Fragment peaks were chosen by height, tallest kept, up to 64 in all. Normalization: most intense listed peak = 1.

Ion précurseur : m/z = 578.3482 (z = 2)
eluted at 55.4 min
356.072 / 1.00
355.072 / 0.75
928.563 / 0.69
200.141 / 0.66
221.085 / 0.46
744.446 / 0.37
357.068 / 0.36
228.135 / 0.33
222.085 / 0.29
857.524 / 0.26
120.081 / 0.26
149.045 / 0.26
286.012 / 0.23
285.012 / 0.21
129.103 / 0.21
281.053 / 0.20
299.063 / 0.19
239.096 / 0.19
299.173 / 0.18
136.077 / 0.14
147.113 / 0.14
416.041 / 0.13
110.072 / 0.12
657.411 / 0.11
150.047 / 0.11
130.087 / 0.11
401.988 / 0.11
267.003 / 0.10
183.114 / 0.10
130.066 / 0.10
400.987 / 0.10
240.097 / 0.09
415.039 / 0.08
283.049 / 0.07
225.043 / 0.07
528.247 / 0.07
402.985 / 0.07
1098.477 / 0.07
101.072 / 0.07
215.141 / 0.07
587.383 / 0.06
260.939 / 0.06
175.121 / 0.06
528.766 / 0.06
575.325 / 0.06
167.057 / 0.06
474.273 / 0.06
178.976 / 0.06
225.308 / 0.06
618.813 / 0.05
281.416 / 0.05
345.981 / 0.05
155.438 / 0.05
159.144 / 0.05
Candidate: NIALSALQIGR, 0.99
PTMs: none; Molecular formula: C50H90N16O15; Error: +4.1 ppm; Intensity explained: 28%; Bonds covered: 5 of 10; From protein: Cytochrome B pre-mRNA-processing protein 1 (CBP1, P07252); Position in protein: 583-593; Species: Saccharomyces cerevisiae; Residues whose order the peaks leave open: N1-I2, A6-G10
Fragment ions: 175.121 = y1, 657.411 = y6, 744.446 = y7, 857.524 = y8, 928.563 = y9, 228.135 = b2, 299.173 = b3, 200.141 = a2, 101.072 = imm. Q

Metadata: Derived from Saccharomyces cerevisiae. Recorded for this sample: material: mitochondria; genotype: wild type; method: Orbitrap Exploris 480, DDA positive mode. Proteolytic enzyme: trypsin. Fragmentation type: HCD.